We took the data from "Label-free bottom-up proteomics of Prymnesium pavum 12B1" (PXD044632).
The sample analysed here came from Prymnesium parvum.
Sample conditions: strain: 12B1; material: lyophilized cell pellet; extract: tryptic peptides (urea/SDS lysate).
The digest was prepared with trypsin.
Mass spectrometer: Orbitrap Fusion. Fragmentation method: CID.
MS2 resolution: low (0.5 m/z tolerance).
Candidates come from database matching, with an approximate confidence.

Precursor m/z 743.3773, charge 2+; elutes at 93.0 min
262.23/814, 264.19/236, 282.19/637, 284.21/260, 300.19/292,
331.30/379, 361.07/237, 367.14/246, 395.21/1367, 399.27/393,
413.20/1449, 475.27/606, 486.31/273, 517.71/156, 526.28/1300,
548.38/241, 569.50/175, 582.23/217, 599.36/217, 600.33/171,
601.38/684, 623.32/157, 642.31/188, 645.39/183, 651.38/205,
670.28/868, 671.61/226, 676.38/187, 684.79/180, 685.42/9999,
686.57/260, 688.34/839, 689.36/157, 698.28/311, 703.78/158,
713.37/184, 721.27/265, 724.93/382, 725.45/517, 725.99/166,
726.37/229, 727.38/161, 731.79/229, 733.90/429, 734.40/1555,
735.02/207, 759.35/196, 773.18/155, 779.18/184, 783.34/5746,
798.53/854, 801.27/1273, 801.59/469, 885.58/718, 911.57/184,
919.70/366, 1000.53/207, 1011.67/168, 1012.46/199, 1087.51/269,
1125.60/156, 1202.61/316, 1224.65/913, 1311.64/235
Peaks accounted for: 262.23 (y2), 284.21 (b3), 399.27 (b4), 475.27 (y4), 486.31 (b5), 601.38 (b6), 651.38 (y12^2+), 670.28 (b7-H2O), 685.42 (y6), 686.57 (y6 isotope), 688.34 (b7), 689.36 (b7 isotope), 734.40 (precursor-H2O^2+), 783.34 (b8-H2O), 798.53 (y7), 801.27 (b8), 885.58 (y8), 1000.53 (y9), 1087.51 (y10), 1125.60 (b11), 1202.61 (y11), 1224.65 (b12), 1311.64 (b13)
Candidate sequences:
- [+27.9949]-GVVDSDSLPLNVSR - 85%
- another sequence or form - 15%
Mods: formylation on the N-terminus
Theoretical neutral mass: 1484.7471 Da
Error: -4.7 ppm
Bond coverage: 11 of 13
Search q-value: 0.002
Protein: Histidine kinase/HSP90-like ATPase domain-containing protein (AB1Y20_016656, A0AB34ICA3)
Protein positions: 411-424
Organism: Prymnesium parvum
Neutral mass: 1484.740 Da
Order not shown by the fragments: G1-V2, P9-L10